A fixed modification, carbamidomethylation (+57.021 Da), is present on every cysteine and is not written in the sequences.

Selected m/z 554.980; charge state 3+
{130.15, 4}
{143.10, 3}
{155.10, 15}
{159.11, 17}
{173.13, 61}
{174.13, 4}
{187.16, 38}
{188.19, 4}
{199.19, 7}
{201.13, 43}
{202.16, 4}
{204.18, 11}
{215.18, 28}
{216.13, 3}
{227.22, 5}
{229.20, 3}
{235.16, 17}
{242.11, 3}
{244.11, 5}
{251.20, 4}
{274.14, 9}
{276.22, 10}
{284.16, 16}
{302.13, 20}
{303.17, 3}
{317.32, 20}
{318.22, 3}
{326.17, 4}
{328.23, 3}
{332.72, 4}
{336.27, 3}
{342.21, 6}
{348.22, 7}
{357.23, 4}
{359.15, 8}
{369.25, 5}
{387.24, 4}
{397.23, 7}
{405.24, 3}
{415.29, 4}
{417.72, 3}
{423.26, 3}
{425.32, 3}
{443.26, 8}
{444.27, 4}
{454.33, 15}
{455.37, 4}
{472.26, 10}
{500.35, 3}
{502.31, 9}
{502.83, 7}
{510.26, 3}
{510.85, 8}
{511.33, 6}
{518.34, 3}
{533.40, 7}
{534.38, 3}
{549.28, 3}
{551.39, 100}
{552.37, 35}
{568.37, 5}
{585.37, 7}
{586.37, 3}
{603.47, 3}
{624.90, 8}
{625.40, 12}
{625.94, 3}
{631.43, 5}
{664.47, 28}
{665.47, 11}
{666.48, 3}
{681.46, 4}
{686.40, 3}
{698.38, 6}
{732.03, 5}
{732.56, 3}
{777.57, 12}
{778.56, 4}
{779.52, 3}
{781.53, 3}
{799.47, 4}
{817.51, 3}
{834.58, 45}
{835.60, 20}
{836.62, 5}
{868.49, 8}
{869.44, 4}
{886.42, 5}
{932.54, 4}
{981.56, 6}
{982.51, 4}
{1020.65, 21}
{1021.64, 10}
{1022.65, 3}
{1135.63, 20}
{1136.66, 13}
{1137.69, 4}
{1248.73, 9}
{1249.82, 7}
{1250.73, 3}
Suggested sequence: AETLLDWGLLPHLGK (99%)
Molecular formula: C78H123N19O21
Calculated monoisotopic mass: 1661.9141 Da
Share of listed intensity explained: 68%
Cleavages seen: 12 of 14
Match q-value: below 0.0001
Fragment annotation:
130.15	y1-17
159.11	Imm-W
173.13	a2
187.16	y2-17
201.13	b2
204.18	y2
274.14	a3
276.22	y5^2
284.16	b3-18
302.13	b3
317.32	y3
397.23	b4-18
454.33	y4
455.37	y4+i
510.85	y9^2
533.40	y5-18
551.39	y5
552.37	y5+i
568.37	y10^2
624.90	y11^2
664.47	y6
665.47	y6+i
681.46	y12^2
732.03	y13^2
777.57	y7
778.56	y7+i
834.58	y8
835.60	y8+i
868.49	b8-18
869.44	b8-18+i
886.42	b8
981.56	b9-18
982.51	b9-18+i
1020.65	y9
1021.64	y9+i
1135.63	y10
1136.66	y10+i
1248.73	y11
1249.82	y11+i

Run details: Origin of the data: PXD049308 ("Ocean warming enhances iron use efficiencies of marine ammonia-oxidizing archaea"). This sample is of Nitrosopumilus maritimus SCM1 origin. Recorded for this sample: strain: SCM1; material: whole cells; medium: trace metal clean medium with 1 mM ammonia. Digestion protease: trypsin. Recorded on Orbitrap Fusion. Fragment m/z values are accurate only to about 0.5.